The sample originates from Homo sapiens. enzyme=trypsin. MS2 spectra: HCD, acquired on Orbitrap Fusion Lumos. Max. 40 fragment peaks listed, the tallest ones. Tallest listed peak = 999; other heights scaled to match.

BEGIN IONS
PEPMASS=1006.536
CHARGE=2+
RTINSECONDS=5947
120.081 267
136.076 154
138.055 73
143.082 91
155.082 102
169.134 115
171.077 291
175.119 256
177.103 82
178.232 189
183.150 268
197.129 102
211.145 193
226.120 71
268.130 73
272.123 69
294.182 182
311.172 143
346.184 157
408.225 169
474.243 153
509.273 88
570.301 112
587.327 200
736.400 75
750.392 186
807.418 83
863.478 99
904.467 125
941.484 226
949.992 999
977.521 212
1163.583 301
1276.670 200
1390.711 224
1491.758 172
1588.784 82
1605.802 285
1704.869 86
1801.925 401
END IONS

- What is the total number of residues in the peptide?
  Number of residues: 17.

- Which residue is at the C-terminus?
  Arginine, written R.

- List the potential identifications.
  - IPPVNTNLE[+57.0215]NLYLQGNR (90%)

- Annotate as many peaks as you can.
  136.076 (Y immonium), 169.134 (int. PV-CO), 175.119 (y1), 183.150 (a2), 197.129 (int. PV), 211.145 (b2), 294.182 (int. PPV), 311.172 (int. PVN), 346.184 (y3), 408.225 (int. PPVN), 474.243 (y4), 509.273 (int. PPVNT), 570.301 (y5-NH3), 587.327 (y5), 736.400 (b7), 750.392 (y6), 863.478 (y7), 941.484 (y16-NH3++), 949.992 (y16++), 977.521 (y8), 1163.583 (y9), 1276.670 (y10), 1390.711 (y11), 1491.758 (y12), 1588.784 (y13-NH3), 1605.802 (y13), 1704.869 (y14), 1801.925 (y15)

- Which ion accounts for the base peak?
  m/z: 949.992 | Ion: y16++ | Description: the last 16 residues (PPVNTNLENLYLQGNR), charge 2+

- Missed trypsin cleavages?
  Count: 0.

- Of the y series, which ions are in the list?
  y1, y3, y4, y5, y6, y7, y8, y9, y10, y11, y12, y13, y14, y15 and y16.

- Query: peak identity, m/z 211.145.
  What appears at m/z 211.145 is b2, namely the first 2 residues (IP), charge 1+.